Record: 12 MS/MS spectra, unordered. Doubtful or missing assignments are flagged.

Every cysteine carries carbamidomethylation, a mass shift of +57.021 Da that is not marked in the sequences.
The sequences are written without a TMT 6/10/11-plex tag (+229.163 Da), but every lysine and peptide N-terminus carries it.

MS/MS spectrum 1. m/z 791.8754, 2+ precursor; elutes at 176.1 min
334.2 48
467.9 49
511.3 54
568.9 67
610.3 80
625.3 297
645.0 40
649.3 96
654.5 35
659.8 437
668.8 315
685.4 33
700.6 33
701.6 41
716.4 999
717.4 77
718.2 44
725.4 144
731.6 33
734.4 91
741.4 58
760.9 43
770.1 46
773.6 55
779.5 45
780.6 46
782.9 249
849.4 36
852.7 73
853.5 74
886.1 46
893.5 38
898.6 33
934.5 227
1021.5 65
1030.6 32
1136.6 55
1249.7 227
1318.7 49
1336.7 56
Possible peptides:
1) DCTQSLSDLSLD (strong)
Bond coverage: 6 of 11
Assigned peaks: 334.2 is y3; 649.3 is y6; 716.4 is b4-H2O; 734.4 is b4; 782.9 is precursor-H2O^2+; 849.4 is y8; 934.5 is b6; 1021.5 is b7; 1136.6 is b8; 1249.7 is b9; 1318.7 is b10-H2O; 1336.7 is b10

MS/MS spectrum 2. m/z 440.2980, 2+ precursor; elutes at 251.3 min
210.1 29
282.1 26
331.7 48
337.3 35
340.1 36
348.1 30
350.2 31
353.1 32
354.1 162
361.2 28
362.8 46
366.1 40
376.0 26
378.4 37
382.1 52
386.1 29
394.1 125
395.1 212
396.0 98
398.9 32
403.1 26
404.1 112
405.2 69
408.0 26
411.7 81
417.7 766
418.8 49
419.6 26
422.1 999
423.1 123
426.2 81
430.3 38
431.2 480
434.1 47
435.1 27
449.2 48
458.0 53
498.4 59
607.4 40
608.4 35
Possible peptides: none found

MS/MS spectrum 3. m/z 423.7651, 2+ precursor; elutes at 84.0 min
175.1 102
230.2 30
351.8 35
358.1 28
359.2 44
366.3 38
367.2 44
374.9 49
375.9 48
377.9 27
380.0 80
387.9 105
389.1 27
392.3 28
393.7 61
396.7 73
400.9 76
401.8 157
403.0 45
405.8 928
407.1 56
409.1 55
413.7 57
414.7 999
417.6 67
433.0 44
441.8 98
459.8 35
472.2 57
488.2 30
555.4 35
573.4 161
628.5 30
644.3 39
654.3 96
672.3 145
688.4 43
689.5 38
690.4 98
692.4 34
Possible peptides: no peptide assigned

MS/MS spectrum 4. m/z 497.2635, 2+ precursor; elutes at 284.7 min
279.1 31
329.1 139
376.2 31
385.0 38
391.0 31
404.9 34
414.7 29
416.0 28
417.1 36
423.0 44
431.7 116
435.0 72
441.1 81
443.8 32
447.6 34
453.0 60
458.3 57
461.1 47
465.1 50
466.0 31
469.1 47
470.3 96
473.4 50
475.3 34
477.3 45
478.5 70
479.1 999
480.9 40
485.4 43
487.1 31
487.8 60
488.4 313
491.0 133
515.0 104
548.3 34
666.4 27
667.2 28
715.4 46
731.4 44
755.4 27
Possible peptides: unassigned

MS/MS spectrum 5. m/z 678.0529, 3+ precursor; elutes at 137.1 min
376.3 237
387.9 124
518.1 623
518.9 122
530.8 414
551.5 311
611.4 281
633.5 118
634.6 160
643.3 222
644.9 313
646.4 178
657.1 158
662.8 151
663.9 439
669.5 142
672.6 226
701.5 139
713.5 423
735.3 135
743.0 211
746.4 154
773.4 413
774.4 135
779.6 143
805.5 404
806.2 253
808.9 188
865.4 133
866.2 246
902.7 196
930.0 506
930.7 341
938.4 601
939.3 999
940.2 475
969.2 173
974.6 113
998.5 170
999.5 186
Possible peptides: no reliable match

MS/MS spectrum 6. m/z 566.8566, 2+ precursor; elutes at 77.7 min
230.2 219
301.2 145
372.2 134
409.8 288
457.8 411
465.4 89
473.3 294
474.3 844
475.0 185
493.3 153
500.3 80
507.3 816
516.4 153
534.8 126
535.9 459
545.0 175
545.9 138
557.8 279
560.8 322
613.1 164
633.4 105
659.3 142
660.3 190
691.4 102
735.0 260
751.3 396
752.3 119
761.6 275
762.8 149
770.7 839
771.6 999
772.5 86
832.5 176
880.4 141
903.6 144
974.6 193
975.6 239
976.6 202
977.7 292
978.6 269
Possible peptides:
1) AAAGGTVK (moderate)
Assigned peaks: 301.2 is b1; 372.2 is b2; 500.3 is b4; 557.8 is precursor-H2O^2+; 633.4 is y4; 761.6 is y6; 832.5 is y7

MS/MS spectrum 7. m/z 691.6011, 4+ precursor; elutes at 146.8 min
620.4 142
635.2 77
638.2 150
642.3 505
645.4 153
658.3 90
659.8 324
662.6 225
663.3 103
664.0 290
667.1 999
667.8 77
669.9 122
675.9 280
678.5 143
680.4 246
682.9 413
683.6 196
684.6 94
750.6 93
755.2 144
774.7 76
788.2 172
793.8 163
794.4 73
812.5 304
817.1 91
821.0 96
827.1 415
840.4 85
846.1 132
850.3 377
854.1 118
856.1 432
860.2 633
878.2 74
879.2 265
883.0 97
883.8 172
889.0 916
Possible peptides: none found

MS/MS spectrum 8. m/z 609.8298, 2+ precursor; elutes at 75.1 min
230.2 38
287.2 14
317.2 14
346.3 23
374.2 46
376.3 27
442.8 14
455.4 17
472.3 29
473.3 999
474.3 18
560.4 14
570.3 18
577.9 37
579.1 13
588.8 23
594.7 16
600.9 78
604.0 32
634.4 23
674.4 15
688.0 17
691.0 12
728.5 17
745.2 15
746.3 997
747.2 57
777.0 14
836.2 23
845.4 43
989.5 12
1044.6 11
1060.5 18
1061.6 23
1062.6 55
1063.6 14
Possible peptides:
1) GSPCDPK (moderate)
Assigned peaks: 346.3 is a2; 374.2 is b2; 376.3 is y1; 473.3 is y2; 474.3 is y2 isotope; 600.9 is precursor-H2O^2+; 746.3 is b5; 747.2 is b5 isotope; 845.4 is y5

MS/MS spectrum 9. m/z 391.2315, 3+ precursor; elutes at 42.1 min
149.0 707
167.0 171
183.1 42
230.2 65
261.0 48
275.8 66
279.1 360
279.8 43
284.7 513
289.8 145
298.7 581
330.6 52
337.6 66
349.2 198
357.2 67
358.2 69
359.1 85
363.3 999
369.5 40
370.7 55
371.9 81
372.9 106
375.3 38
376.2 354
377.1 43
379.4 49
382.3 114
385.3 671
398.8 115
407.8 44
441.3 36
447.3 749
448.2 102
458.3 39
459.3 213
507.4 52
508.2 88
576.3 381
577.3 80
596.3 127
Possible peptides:
1) AASHEAK (strong)
Bond coverage: 4 of 6
Taxon: Rattus norvegicus
Assigned peaks: 289.8 is b4-H2O^2+; 298.7 is b4^2+; 357.2 is y4^2+; 358.2 is y1-H2O; 359.1 is y1-NH3; 363.3 is b5^2+; 376.2 is y1; 377.1 is y1 isotope; 385.3 is precursor-H2O^3+; 398.8 is b6^2+; 441.3 is b3-H2O; 447.3 is y2; 448.2 is y2 isotope; 459.3 is b3; 576.3 is y3; 577.3 is y3 isotope; 596.3 is b4

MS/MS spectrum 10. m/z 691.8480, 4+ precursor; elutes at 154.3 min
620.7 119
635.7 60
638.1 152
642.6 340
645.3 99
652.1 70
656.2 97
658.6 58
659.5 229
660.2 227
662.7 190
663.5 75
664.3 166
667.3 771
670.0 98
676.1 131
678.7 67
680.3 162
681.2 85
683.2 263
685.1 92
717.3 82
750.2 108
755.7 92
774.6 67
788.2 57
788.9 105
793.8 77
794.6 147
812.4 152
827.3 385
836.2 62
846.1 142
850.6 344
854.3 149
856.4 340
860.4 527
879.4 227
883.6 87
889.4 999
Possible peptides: not identified

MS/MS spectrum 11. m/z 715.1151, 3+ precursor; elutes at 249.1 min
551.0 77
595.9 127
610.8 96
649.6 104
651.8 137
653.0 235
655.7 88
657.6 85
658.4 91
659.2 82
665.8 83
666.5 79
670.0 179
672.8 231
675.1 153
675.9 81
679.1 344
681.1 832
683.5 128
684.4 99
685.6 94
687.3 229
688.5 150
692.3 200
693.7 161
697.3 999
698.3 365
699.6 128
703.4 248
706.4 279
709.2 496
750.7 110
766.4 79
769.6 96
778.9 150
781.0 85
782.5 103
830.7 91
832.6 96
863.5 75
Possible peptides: unidentified

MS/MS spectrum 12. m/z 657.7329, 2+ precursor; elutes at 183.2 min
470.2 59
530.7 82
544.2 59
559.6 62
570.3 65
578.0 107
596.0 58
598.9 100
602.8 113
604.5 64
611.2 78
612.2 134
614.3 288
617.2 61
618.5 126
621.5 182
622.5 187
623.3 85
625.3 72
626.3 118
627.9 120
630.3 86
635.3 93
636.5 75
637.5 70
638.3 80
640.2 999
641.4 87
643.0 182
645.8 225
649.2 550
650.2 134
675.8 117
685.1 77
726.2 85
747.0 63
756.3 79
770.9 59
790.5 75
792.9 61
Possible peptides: unidentified

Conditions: The analysed material came from Rattus norvegicus. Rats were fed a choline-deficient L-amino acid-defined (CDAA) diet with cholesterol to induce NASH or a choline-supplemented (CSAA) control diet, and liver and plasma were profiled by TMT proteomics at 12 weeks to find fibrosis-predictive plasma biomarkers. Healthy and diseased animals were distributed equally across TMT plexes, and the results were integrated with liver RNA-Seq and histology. Liver homogenised, or plasma depleted of six abundant proteins; SDS denaturation, TCEP/iodoacetamide, acetone precipitation, trypsin/LysC digest, TMT labelling, high-pH reversed-phase fractionation into 8 fractions; nanoLC C18 75 cm, Orbitrap Fusion Lumos SPS-MS3. Sample details: strain: Han Wistar (RjHan:WI); time: 12 weeks on diet; diet: CDAA and CSAA animals mixed in one TMT plex. Digestion enzyme: trypsin. Instrument used: Orbitrap Fusion Lumos. Fragmentation used: CID. Fragments were measured at unit resolution, so match them within 0.5 m/z.